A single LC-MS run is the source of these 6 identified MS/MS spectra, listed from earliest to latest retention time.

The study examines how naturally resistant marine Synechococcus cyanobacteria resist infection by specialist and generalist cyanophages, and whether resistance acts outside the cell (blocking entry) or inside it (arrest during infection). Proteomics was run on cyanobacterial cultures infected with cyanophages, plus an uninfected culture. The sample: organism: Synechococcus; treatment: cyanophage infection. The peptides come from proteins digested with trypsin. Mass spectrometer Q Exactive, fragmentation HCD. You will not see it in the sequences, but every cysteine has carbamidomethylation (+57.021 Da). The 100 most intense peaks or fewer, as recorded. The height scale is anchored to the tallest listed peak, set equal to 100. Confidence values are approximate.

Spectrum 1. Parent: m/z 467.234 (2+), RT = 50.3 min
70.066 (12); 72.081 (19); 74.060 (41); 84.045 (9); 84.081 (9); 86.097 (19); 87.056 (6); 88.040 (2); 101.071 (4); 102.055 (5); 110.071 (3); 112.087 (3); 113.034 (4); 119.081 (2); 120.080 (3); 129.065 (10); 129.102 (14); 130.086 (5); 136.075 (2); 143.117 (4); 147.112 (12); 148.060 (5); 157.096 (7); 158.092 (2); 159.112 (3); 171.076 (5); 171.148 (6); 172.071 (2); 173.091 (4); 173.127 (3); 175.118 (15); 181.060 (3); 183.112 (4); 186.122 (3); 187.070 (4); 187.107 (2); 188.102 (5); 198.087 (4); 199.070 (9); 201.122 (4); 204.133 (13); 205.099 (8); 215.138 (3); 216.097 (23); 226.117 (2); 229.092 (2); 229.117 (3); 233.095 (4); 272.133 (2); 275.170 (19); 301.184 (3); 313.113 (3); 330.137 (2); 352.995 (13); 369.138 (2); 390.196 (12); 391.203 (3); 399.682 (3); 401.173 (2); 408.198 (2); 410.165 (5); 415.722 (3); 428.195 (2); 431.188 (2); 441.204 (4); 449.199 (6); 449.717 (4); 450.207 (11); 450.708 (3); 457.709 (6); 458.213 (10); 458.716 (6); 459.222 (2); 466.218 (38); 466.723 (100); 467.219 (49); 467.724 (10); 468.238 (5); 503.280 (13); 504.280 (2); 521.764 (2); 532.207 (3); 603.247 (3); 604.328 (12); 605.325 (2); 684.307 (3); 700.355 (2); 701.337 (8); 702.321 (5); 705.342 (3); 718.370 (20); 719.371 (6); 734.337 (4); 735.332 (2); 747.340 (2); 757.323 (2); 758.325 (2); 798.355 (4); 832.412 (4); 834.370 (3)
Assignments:
y1	147.11
y2	204.13
y3	275.17
y4	390.20
y5	503.28
y6	604.33
y7	718.37
y8	832.41
b2	216.10
b3	330.14
b4	431.19
y1-H2O	129.10
y1-NH3	130.09
y2-H2O	186.12
y2-NH3	187.11
y7-H2O	700.36
y7-NH3	701.34
y8-NH3^2	408.20
b2-H2O	198.09
b2-NH3	199.07
b3-NH3	313.11
a1	74.06
a2	188.10
int AG-CO	101.07
int AG	129.07
int DA	187.07
int LD-CO	201.12
int TL	215.14
int NN	229.09
int LD	229.12
imm(K-NH3)	84.08
imm(L/I)	86.10
imm(N)	87.06
imm(D)	88.04
y4 iso1	391.20
y5 iso1	504.28
y7 iso1	719.37
Interpretation: TNNTLDAGK, very strong
Monoisotopic mass: 932.4563 Da
Observed mass: 932.453 Da

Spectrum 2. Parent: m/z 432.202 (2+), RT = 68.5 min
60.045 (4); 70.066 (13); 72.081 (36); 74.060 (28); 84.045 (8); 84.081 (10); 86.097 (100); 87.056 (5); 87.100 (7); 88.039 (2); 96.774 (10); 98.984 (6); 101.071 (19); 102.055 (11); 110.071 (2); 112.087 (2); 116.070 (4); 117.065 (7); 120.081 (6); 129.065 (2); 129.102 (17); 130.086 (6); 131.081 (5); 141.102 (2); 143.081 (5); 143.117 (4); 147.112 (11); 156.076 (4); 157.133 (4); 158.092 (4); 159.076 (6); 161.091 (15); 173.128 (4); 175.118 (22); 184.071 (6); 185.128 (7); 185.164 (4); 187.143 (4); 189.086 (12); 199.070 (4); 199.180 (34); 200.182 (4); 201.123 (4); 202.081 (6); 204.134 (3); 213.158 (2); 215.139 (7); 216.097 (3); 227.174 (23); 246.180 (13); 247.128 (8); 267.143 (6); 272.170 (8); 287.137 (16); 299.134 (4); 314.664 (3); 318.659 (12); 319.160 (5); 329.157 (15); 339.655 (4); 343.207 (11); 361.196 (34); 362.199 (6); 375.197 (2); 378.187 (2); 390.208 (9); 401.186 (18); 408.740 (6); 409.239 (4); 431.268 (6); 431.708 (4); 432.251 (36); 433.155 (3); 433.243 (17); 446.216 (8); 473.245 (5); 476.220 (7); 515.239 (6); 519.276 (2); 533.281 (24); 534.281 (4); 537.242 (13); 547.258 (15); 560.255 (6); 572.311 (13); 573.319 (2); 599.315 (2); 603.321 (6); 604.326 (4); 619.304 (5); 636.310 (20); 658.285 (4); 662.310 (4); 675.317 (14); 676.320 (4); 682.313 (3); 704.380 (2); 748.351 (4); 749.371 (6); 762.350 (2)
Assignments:
y1	175.12
y2	361.20
y3	476.22
y4	547.26
y5	675.32
y6	762.35
b2	189.09
y1-NH3	158.09
y5-NH3	658.29
y5-H2O^2	329.16
b3-H2O	299.13
a1	74.06
a2	161.09
imm(S)	60.05
imm(Q-NH3)	84.05
imm(D)	88.04
imm(Q)	101.07
imm(R-NH3)	112.09
y2 iso1	362.20
y5 iso1	676.32
Interpretation: TSQADWR, very strong
Monoisotopic mass: 862.3933 Da
Observed mass: 862.389 Da

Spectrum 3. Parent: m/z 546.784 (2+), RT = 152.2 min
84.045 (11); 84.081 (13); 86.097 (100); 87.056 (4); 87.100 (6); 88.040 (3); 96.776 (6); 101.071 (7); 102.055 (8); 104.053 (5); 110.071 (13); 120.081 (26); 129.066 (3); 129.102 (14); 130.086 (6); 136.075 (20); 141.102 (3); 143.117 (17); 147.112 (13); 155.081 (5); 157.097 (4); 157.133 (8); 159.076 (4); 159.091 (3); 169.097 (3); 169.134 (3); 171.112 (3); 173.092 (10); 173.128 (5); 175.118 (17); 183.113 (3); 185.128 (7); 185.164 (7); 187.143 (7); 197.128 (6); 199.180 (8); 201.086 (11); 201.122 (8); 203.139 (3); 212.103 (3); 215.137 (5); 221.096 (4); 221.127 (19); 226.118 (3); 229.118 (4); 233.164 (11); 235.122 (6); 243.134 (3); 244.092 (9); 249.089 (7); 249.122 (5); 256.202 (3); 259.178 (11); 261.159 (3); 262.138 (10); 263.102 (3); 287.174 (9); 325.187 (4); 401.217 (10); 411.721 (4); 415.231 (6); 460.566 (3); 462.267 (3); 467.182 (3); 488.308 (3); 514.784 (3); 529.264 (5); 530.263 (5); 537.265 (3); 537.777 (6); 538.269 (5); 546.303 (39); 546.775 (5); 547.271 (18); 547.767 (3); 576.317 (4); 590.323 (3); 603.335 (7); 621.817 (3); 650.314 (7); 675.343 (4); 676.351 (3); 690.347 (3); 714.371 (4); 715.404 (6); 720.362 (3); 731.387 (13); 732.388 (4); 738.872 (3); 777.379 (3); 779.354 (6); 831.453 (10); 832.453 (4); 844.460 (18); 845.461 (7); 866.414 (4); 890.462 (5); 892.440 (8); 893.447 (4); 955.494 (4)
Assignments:
y1	147.11
y2	262.14
y4	488.31
y5	603.34
y6	731.39
y7	844.46
b2	249.09
y1-H2O	129.10
y1-NH3	130.09
y6-NH3	714.37
a2	221.10
p-CH4SO^2	514.78
p-H2O^2	537.78
p-NH3^2	538.27
imm(Q-NH3)	84.05
imm(K-NH3)	84.08
imm(L/I)	86.10
imm(D)	88.04
imm(Q)	101.07
imm(M)	104.05
imm(L/I) iso1	87.10
y6 iso1	732.39
y7 iso1	845.46
Interpretation: M(+15.99)TLQDLIDK, very strong
Monoisotopic mass: 1091.5533 Da
Observed mass: 1091.553 Da

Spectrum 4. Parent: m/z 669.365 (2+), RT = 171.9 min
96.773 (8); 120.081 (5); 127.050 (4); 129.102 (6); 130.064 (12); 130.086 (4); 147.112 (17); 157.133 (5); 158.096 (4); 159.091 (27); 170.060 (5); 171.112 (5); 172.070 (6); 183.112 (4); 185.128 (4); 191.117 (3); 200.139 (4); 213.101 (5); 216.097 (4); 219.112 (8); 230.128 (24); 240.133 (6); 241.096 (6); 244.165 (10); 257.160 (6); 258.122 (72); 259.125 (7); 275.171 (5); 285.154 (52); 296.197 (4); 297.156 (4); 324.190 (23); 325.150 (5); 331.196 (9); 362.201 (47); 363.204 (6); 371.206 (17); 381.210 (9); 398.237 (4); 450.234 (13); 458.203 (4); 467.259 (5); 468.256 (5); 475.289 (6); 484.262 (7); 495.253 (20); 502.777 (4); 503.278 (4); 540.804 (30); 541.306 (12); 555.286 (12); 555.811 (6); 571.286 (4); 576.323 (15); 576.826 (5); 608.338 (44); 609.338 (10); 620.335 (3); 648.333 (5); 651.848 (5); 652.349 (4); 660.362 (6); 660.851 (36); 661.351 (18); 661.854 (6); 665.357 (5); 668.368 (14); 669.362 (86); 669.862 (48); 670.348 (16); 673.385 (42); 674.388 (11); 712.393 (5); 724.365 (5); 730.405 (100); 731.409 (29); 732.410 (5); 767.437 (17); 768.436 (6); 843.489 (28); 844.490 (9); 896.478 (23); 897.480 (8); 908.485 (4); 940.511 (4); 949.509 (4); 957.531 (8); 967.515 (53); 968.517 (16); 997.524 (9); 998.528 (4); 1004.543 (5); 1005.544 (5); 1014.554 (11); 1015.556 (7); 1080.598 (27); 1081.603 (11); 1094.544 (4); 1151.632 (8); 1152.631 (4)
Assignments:
y1	147.11
y2	244.17
y3	331.20
y4	468.26
y5	555.29
y7	767.44
y8	896.48
y9	967.52
y9^2	484.26
y10	1080.60
y10^2	540.80
y11	1151.63
y11^2	576.32
b2	258.12
b3	371.21
b5	571.29
y1-H2O	129.10
y1-NH3	130.09
y9-H2O	949.51
a2	230.13
p-H2O^2	660.36
p-NH3^2	660.85
p^2	669.36
int AI-CO	157.13
int AI	185.13
imm(W)	159.09
b2 iso1	259.13
y10^2 iso1	541.31
y11^2 iso1	576.83
p-NH3^2 iso1	661.35
p-NH3^2 iso2	661.85
p^2 iso1	669.86
y7 iso1	768.44
y8 iso1	897.48
y9 iso1	968.52
y10 iso1	1081.60
y11 iso1	1152.63
Interpretation: WAIAEVLSHSPK, very strong
Monoisotopic mass: 1336.7139 Da
Observed mass: 1336.715 Da

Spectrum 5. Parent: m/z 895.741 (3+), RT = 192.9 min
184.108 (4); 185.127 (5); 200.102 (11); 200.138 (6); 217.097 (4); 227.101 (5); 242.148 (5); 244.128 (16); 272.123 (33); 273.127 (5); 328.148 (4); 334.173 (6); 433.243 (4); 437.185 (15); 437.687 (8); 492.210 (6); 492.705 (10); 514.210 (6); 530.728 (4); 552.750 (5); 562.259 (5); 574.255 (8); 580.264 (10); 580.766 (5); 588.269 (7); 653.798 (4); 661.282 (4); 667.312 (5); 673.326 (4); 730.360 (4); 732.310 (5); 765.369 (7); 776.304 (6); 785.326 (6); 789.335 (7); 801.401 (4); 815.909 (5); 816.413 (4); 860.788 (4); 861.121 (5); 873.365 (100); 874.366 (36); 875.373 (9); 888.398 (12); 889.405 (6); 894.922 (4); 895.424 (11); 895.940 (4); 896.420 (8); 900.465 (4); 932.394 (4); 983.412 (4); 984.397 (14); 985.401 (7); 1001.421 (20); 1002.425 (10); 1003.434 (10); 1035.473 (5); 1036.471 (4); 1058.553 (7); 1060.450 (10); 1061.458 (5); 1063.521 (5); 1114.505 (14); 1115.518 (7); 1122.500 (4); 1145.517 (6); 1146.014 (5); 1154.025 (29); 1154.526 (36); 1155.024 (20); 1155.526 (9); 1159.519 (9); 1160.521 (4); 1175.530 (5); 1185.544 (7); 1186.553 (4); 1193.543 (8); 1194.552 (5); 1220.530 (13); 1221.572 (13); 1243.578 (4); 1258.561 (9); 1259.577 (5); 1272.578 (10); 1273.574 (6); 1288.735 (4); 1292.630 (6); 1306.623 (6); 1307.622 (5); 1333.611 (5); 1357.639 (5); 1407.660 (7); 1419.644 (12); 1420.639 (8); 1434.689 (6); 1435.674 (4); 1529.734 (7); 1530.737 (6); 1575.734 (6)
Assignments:
y4	562.26
y10	1220.53
y11	1333.61
y11^2	667.31
y13	1529.73
y13^2	765.37
y21^2	1243.58
b2	200.10
y9-H2O	1145.52
y13 iso1	1530.74
Interpretation: AQFGIEM(+15.99)DFTPVIGCQDVVDYHK, strong
Monoisotopic mass: 2684.2251 Da
Observed mass: 2684.201 Da

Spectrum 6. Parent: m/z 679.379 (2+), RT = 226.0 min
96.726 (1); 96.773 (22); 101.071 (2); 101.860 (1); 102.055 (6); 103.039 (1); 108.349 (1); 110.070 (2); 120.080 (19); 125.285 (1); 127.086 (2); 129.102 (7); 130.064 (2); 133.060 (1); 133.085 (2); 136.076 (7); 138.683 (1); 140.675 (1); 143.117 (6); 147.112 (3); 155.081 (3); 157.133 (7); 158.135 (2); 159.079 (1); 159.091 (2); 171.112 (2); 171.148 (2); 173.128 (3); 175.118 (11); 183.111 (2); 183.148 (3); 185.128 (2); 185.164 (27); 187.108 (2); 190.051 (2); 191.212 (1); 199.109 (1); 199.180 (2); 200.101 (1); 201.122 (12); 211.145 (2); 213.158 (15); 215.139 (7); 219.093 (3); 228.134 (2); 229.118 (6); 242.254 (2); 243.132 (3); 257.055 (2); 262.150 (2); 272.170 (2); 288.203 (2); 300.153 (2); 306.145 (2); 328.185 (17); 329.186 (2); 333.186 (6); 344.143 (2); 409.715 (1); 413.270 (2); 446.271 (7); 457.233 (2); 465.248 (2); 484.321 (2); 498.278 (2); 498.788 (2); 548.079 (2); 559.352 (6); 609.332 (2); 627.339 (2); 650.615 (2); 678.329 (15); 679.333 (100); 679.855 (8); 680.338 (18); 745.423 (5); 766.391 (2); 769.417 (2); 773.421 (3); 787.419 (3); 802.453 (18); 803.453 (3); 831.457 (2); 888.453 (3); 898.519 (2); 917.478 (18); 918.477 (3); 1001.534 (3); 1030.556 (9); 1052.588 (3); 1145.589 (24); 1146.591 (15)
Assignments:
y1	175.12
y2	262.15
y3	333.19
y4	446.27
y5	559.35
y7	802.45
y8	917.48
y9	1030.56
y10	1145.59
b2	213.16
b3	328.19
a2	185.16
int LA-CO	157.13
int LA	185.13
int LD-CO	201.12
int LD	229.12
int DLD	344.14
imm(W)	159.09
int LA-CO iso1	158.14
b3 iso1	329.19
y7 iso1	803.45
y8 iso1	918.48
y10 iso1	1146.59
Interpretation: VLDLDGWLLASR, very strong
Monoisotopic mass: 1356.7402 Da
Observed mass: 1356.743 Da